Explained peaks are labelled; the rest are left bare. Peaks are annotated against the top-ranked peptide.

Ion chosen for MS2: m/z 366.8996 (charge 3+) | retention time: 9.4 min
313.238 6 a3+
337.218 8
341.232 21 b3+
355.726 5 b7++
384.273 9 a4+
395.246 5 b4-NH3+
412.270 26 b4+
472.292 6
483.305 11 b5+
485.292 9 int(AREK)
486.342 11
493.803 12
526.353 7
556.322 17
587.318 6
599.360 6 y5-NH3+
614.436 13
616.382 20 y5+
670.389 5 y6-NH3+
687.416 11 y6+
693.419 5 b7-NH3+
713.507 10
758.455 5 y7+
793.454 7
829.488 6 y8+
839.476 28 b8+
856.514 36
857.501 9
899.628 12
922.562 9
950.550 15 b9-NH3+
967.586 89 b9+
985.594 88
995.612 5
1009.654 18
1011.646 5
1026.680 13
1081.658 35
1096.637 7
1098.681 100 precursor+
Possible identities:
1. RLAAAAREKL - confident
PTMs: none | Molecular formula: C47H87N17O13 | Error: +9.1 ppm | Cleavages seen: 7 of 9 | Source protein: Splicing factor, suppressor of white-apricot homolog (SFSWAP, Q12872) | Taxon: Homo sapiens | Order not shown by the fragments: R1-L2, A6-R7

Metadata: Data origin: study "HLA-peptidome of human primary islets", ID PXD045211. Biological source: Homo sapiens. Islets lysed by bead beating in IGEPAL buffer; HLA-I complexes immunoprecipitated with W6/32 beads, peptides acid-eluted, 5 kDa filtered, C18 cleaned; nanoElute Aurora C18 60 min gradient on timsTOF SCP, DDA-PASEF. The sample: material: pancreatic islets; clinical group: non-diabetic donor; treatment: none (untreated); extract: HLA class I-bound peptides (W6/32 immunoprecipitation). No digest: the peptides were measured without adding a protease. Instrument = timsTOF SCP.